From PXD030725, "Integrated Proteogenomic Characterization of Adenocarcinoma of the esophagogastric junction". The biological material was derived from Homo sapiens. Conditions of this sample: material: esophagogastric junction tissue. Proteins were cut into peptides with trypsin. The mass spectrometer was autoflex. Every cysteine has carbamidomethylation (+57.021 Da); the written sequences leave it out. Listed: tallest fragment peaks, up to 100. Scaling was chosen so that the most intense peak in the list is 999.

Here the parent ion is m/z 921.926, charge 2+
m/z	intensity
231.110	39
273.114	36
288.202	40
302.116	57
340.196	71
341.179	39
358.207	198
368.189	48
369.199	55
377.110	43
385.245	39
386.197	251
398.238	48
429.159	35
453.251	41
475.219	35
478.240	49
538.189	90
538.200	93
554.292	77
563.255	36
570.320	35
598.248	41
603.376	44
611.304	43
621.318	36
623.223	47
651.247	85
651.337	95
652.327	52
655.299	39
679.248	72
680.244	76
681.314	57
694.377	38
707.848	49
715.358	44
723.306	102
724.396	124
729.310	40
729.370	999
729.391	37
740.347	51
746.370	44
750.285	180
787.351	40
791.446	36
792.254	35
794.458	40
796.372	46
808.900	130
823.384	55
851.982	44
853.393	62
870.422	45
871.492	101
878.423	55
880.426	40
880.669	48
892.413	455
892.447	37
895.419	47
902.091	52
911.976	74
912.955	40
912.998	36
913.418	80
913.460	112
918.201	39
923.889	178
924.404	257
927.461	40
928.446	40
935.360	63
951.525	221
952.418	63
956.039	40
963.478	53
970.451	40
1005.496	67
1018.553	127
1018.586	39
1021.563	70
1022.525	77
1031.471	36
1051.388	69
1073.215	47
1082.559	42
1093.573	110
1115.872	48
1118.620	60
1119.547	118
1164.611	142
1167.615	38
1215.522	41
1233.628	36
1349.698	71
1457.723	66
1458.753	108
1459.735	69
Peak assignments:
288.202 → y2
651.337 → y12++
679.248 → b5
694.377 → y6
750.285 → b6
808.900 → y14++
913.418 → parent-NH3++
935.360 → b8
1005.496 → y9-NH3
1022.525 → y9
1093.573 → y10
1164.611 → y11
Top candidate: (-17.03)-QDWEHAANDVSFATIR - 0.90
Modified residues: cyclisation to pyroglutamate on the N-terminus | Molecular formula: C81H115N23O27 | Theoretical neutral mass: 1841.8333 Da | Intensity explained: 14% | Cleavages seen: 8 of 15 | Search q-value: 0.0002 | Neutral mass: 1841.837 Da | Residues the ladder does not order: Q1-D2, W3-E4, D9-V10, S11-T14, I15-R16